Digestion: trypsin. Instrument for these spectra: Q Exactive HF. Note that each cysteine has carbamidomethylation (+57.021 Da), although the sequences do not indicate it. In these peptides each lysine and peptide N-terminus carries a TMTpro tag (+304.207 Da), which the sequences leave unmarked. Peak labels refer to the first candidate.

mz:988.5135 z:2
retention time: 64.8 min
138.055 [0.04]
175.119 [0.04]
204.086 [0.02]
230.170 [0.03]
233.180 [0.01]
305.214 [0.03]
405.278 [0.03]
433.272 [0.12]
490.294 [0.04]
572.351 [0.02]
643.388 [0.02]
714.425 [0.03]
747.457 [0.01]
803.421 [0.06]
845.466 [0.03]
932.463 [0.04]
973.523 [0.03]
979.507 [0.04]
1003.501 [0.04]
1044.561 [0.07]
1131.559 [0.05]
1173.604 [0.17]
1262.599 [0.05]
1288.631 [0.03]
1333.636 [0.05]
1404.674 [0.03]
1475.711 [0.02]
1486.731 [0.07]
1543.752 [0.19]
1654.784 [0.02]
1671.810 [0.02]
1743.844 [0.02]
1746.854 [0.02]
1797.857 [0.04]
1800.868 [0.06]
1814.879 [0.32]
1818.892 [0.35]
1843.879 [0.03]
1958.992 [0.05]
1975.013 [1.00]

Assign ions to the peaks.
y_1 +R: 175.119
y_6: 572.351
y_7 +A: 643.388
y_8 +A: 714.425
y_9 +M: 845.466
y_10 +Q: 973.523
y_11 +A: 1044.561
y_12 +E: 1173.604
y_13 +D: 1288.631
y_15 +PT: 1486.731
y_16 +G: 1543.752
b_1 +Q: 433.272
b_2 +G: 490.294
b_5 +PTD: 803.421
b_6 +E: 932.463
b_7 +A: 1003.501
b_8 +Q: 1131.559
b_9 +M: 1262.599
b_10 +A: 1333.636
b_11 +A: 1404.674
b_12 +A: 1475.711
a_1: 405.278
precursor-18(2+): 979.507
intact tag: 305.214

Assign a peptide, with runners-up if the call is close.
1. QGPTDEAQMAAAAALAR - 0.99

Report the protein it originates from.
UBX domain protein 6 (Ubxn6, A0A0G2K012), residues 129 to 145; the same sequence is also encoded elsewhere (other genes: 1).

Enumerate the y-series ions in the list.
y1, y6, y7, y8, y9, y10, y11, y12, y13, y15 and y16.

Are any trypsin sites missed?
No site was missed.